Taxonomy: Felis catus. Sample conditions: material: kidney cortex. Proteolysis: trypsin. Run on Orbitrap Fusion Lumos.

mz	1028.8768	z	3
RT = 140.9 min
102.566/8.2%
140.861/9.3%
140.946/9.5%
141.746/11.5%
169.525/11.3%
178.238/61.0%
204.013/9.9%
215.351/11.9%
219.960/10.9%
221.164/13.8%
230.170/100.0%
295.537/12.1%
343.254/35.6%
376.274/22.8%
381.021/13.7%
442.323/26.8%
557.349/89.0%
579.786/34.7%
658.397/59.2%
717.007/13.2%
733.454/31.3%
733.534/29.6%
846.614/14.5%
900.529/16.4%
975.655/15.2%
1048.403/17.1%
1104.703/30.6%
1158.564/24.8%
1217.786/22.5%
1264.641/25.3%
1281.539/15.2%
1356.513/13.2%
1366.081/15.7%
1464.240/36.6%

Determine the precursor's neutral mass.
A neutral mass of 3083.609 Da follows from (m/z − 1.00728) × 3.

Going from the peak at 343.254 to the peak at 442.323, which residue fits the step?
The residue matching the gap of 99.069 is valine (V), residue mass 99.068.

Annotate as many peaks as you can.
230.170 → tag ion
557.349 → b3
658.397 → b4
343.254 → b1
733.454 → y8^2
1104.703 → y5
733.534 → y2
442.323 → b2
1264.641 → y17^2
1158.564 → b8
376.274 → y1
1217.786 → y6
975.655 → y4
846.614 → y3

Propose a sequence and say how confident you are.
[TMT6plex]-IVDTPC[Carbamidomethyl]NEMNTDTFLEEIK[TMT6plex]K[TMT6plex]
Conf.: firm

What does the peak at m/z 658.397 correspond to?
It is b4 at m/z 658.397: the first 4 residues (IVDT), charge 1+.